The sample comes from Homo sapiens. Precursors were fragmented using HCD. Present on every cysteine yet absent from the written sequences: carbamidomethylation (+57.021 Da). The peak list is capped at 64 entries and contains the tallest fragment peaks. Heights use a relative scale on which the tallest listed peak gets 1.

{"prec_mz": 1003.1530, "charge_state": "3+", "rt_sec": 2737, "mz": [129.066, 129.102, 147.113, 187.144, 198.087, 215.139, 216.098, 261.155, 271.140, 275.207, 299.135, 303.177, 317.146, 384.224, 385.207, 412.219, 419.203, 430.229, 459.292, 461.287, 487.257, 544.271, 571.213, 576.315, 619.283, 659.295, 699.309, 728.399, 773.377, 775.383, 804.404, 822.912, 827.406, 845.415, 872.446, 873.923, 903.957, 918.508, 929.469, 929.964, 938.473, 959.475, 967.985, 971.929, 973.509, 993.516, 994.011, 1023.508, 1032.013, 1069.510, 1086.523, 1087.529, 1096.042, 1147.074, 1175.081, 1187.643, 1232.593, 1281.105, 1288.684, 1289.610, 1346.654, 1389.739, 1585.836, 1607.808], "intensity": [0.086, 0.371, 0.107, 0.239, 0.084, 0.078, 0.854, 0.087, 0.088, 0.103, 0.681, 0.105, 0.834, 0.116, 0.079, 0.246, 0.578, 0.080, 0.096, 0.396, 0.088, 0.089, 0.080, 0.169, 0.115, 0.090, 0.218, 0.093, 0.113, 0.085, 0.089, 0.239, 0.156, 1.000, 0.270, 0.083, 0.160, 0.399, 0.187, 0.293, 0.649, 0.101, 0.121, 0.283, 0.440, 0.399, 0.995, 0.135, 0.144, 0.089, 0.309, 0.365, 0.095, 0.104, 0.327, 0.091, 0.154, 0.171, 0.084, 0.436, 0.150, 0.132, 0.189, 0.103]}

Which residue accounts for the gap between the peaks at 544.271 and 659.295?
Gap of 115.024 observed, consistent with residue mass 115.027 for asparagine (N) with deamidation.

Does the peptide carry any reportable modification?
Yes, the peptide bears deamidation on N6.

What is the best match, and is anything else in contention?
TNTINN[Deamidated]GTQQQAQSMTTTIKPGDDWKK
Reliability: 0.99
Lower-ranked matches: none close

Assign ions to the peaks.
y1 (147.113), y2 (275.207), y3 (461.287), y4 (576.315), y7 (845.415), y8 (973.509), y8(2+) (487.257), y10 (1187.643), y11 (1288.684), y12 (1389.739), y14 (1607.808), y14(2+) (804.404), y16(2+) (903.957), y17(2+) (967.985), y18(2+) (1032.013), y19(2+) (1096.042), y21(2+) (1175.081), y22(2+) (1232.593), y23(2+) (1289.610), b2 (216.098), b3 (317.146), b4 (430.229), b5 (544.271), b6 (659.295), y1-H2O (129.102), y7-H2O (827.406), y17-NH3(2+) (959.475), y18-NH3(2+) (1023.508), y19-NH3(2+) (1087.529), y23-NH3(2+) (1281.105), b2-H2O (198.087), b3-H2O (299.135), b4-H2O (412.219), internal TI-CO (187.144), internal TI (215.139), internal PGDDW (571.213), internal PGDDWK (699.309)
Probable second peptide in the scan: RFDAERPVDCSVIVVNK, charge 2, m/z 1002.52; its peaks: y2 (261.155), b3 (419.203), y4 (459.292), b5 (619.283), b6 (775.383), y8 (918.508), y14 (1585.836)